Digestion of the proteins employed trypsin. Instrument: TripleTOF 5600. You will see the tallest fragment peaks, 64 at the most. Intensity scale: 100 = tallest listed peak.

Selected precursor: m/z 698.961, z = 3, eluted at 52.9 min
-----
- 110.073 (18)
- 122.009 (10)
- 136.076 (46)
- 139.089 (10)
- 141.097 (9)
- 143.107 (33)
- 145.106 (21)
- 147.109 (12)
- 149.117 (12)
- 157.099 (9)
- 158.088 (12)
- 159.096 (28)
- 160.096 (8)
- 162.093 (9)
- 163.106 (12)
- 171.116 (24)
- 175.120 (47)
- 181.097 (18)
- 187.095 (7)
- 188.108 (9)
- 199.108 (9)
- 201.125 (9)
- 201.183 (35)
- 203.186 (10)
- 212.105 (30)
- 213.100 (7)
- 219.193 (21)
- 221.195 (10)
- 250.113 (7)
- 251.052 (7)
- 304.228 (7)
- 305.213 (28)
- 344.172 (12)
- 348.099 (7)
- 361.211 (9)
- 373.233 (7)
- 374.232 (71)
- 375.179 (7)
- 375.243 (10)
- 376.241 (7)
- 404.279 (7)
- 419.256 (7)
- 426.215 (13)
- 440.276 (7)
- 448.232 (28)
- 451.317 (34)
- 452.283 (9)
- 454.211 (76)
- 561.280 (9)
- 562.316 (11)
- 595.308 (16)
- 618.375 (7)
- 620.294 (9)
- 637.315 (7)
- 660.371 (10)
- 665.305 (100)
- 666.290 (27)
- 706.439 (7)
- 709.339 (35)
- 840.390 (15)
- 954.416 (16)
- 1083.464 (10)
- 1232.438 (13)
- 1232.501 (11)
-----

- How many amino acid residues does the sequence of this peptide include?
  Number of residues: 14.

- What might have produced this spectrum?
  (itraq8)-C(mmts)PNPTC(mmts)ENMNFSWR
Certainty: high
Alternatives: -

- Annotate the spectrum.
  y1+ at 175.120 | intact tag at 305.213 | y2-NH3+ at 344.172 | a1+ at 426.215 | y3+ at 448.232 | b1+ at 454.211 | y4+ at 595.308 | a3+ at 637.315 | b3+ at 665.305 | y5+ at 709.339 | y6+ at 840.390 | y7+ at 954.416 | y8+ at 1083.464

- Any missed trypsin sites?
  No site was missed.

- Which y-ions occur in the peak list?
  y1, y3, y4, y5, y6, y7 and y8.